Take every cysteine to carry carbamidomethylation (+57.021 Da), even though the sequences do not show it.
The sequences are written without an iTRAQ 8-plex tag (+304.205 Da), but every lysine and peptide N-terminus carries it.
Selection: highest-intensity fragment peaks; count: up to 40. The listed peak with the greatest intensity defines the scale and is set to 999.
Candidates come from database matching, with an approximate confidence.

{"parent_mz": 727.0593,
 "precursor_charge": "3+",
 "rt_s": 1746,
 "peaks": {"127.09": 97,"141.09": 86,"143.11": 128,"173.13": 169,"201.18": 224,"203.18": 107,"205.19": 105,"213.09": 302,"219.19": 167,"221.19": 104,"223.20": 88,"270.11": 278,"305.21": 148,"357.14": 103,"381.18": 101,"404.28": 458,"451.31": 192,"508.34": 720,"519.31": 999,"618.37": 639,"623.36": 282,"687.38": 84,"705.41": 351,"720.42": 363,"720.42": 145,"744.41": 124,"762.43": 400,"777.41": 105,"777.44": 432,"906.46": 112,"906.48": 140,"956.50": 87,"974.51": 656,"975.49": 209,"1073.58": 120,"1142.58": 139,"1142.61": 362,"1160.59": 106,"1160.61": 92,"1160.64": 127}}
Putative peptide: VDVSGPDVSIEGPDGK
Probability: 99%
PTMs: only the fixed ones
Calculated mass: 2178.1630 Da
Precursor mass error: -3.2 ppm
Explained intensity: 72%
Bond coverage: 14 of 15
Precursor neutral mass: 2178.156 Da
Order not fixed by the main ion series: P6-D7
Fragment assignments: 451.31 y1; 508.34 y2; 623.36 y3; 720.42 y4; 777.44 y5; 906.48 y6; 404.28 b1; 519.31 b2; 618.37 b3; 705.41 b4; 762.43 b5; 974.51 b7; 1073.58 b8; 1160.61 b9; 744.41 b5-H2O; 956.50 b7-H2O; 1142.61 b9-H2O; 213.09 int. PD; 270.11 int. GPD; 305.21 intact tag

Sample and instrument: Taxonomy: Felis catus. Sample details: time: 7 days post-infection. Peptides were produced with trypsin as the protease. Instrument of acquisition: TripleTOF 5600.